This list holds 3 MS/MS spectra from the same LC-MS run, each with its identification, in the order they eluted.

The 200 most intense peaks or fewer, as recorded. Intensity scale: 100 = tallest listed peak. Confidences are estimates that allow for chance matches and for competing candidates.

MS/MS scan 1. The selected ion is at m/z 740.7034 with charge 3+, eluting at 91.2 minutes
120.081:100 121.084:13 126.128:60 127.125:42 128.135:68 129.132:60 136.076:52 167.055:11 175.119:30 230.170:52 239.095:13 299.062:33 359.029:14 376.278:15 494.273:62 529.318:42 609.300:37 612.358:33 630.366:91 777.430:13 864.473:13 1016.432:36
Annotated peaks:
175.119  y1 +R
494.273  y4 +YGV
609.300  y5 +D
1016.432  y8 +YED
529.318  b3 +[+229.1629]-GLE
630.366  b4 +T
777.430  b5 +F
864.473  b6 +S
612.358  b4-H2O
120.081  imm. F
136.076  imm. Y
230.170  tag ion
126.128  reporter
127.125  reporter
128.135  reporter
129.132  reporter
121.084  imm. F M+1
Proposed peptides:
  [+229.1629]-GLETFSQLVYEDDYGVR (99%)
Mods: a TMT 6/10/11-plex tag on the N-terminus | Monoisotopic mass: 2219.0949 Da | Error: -2.9 ppm | Species: Danio rerio | Precursor neutral mass: 2219.088 Da

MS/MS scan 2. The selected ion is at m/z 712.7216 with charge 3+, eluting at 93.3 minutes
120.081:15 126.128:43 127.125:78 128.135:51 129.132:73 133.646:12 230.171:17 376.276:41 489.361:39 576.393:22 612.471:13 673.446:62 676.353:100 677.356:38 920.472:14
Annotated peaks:
376.276  y1 +K[+229.1629]
489.361  y2 +L
576.393  y3 +S
673.446  y4 +P
676.353  b4
920.472  b6 +PF
120.081  imm. F
230.171  tag ion
126.128  reporter
127.125  reporter
128.135  reporter
129.132  reporter
677.356  b4 M+1
Proposed peptides:
  [+229.1629]-FSPDPFNC[+57.0215]GVLPSLK[+229.1629] (90%)
Mods: a TMT 6/10/11-plex tag on the N-terminus, carbamidomethylation on C8 and a TMT 6/10/11-plex tag on K15 | Monoisotopic mass: 2135.1491 Da | Error: -2.9 ppm | Species: Danio rerio | Precursor neutral mass: 2135.143 Da

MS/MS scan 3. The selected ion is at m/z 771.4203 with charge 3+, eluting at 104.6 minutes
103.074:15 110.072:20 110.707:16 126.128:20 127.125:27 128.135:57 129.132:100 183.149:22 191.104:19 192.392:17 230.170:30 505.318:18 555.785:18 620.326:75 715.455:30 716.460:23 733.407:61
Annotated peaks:
505.318  y2 +EK[+229.1629]
715.455  y4 +PL
620.326  b3 +[+229.1629]-NEF
733.407  b4 +I
230.170  tag ion
126.128  reporter
127.125  reporter
128.135  reporter
129.132  reporter
716.460  y4 M+1
Proposed peptides:
  [+229.1629]-NEFIPTNFEIYPLEK[+229.1629] (90%)
Mods: a TMT 6/10/11-plex tag on the N-terminus and a TMT 6/10/11-plex tag on K15 | Monoisotopic mass: 2311.2506 Da | Error: -5.0 ppm | Species: Danio rerio | Precursor neutral mass: 2311.239 Da

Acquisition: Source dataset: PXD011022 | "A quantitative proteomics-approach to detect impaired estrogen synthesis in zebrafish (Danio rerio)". Species of origin: Danio rerio. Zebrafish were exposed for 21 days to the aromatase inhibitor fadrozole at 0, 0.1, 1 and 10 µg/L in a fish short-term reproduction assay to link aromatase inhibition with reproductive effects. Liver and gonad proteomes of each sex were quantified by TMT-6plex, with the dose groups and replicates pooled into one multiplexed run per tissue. Sample conditions: material: testis; time: 21 days exposure. Proteins were proteolysed with trypsin. Analysis was carried out on Q Exactive.